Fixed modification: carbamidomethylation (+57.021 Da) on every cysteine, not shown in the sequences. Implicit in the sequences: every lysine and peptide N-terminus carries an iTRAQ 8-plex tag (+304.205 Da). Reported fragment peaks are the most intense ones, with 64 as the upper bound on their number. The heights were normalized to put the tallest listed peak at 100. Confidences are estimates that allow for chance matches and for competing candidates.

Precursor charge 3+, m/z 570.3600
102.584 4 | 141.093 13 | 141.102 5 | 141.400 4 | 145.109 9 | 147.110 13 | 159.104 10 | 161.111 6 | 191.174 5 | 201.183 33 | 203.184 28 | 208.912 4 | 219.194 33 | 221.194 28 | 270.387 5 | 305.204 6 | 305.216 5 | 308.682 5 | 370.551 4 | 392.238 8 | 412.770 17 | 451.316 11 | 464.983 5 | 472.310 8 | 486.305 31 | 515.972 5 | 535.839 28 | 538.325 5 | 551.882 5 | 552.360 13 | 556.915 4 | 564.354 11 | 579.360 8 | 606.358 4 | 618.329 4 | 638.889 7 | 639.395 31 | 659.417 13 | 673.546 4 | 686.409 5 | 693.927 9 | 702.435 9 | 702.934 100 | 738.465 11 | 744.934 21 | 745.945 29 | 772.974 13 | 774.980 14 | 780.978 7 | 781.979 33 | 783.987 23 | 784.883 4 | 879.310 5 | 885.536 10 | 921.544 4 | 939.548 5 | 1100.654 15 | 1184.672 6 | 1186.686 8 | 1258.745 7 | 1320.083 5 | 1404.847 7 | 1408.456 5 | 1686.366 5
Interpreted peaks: 305.216 whole tag | 392.238 b1 | 412.770 b2++ | 451.316 y1 | 486.305 b3++ | 535.839 b4++ | 552.360 y2 | 564.354 precursor-H2O+++ | 579.360 b5++ | 639.395 y3 | 659.417 y6++ | 738.465 y4 | 885.536 y5 | 1258.745 b6
Putative peptide: SKFVSTK
Match confidence: 99%
PTMs: only the fixed ones | Elemental formula: C57[13C]21H133N18[15N]3O20 | Calculated mass: 1708.0651 Da | Explained intensity: 26% | Measured neutral mass: 1708.058 Da

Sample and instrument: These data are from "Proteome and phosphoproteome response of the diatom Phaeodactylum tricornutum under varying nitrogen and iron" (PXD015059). In terms of species, the sample is from Phaeodactylum tricornutum. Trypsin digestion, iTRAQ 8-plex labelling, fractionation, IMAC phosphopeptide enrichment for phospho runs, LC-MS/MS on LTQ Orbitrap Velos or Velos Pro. Conditions of this sample: material: cells; fraction: fraction 2. Recorded on LTQ Orbitrap Velos.